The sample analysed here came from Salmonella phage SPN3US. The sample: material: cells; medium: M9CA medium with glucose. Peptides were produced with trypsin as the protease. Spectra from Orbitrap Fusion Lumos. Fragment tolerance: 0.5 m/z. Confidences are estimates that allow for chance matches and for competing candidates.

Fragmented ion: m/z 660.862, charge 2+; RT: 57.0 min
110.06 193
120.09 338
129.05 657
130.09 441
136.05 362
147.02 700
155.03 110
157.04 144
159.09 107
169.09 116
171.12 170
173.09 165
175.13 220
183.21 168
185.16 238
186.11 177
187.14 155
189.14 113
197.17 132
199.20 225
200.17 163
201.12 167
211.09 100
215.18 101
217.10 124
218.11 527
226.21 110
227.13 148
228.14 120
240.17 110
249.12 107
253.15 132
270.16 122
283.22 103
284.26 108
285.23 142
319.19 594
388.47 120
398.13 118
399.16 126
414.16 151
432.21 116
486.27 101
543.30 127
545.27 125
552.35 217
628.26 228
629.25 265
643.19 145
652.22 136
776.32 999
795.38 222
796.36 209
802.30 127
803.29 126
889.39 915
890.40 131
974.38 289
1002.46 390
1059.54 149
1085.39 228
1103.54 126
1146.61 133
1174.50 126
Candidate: IREFDDLITAK (0.70); else LREFDDLITAK (0.30)
Observed mass: 1319.709 Da
Peaks accounted for under the best match: 147.02 -> y1 | 218.11 -> y2 | 319.19 -> y3 | 432.21 -> y4 | 545.27 -> y5 | 270.16 -> b2 | 399.16 -> b3 | 776.32 -> b6 | 889.39 -> b7 | 1002.46 -> b8 | 1103.54 -> b9 | 1174.50 -> b10 | 129.05 -> y1-H2O | 201.12 -> y2-NH3 | 253.15 -> b2-NH3 | 1146.61 -> a10 | 120.09 -> imm. F | 890.40 -> b7 M+1